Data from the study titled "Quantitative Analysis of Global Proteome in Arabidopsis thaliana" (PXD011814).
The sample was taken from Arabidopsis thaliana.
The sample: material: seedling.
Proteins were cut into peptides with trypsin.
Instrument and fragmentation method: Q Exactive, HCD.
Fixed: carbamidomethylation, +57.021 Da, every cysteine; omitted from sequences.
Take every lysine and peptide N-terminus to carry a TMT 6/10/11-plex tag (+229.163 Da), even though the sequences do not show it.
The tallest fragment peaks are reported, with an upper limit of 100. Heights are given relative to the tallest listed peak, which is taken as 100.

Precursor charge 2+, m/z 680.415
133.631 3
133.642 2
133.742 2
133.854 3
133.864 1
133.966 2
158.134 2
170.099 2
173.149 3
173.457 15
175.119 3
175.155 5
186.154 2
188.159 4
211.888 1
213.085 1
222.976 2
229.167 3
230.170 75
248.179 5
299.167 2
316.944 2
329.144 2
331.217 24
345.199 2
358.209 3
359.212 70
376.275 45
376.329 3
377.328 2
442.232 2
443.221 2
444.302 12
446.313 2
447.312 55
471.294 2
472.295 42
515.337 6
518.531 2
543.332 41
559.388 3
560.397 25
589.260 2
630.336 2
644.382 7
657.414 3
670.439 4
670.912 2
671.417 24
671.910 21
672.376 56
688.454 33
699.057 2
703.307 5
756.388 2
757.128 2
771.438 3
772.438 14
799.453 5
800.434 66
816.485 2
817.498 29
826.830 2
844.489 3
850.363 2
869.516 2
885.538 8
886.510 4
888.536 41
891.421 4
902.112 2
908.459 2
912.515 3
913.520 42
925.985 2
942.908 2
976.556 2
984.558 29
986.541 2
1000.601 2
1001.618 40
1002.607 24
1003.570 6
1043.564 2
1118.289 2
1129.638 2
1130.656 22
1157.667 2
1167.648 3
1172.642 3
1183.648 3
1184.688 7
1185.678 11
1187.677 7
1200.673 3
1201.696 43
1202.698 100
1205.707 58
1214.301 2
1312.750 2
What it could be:
#1 ELAEQIAK (confidence 99%)
Monoisotopic mass: 1358.8175 Da; Intensity explained: 60%; Backbone bonds with an ion: 7 of 7; Residues the ladder does not order: none
Fragment matches:
- 230.170: tag ion
- 359.212: b1
- 800.434: b5
- 672.376: b4
- 447.312: y2
- 376.275: y1
- 913.520: b6
- 472.295: b2
- 543.332: b3
- 888.536: y6
- 1001.618: y7
- 688.454: y4
- 817.498: y5
- 984.558: b7
- 560.397: y3
- 331.217: a1
- 772.438: a5
- 444.302: a2
- 644.382: a4
- 515.337: a3
- 329.144: AEQ internal
- 442.232: LAEQ internal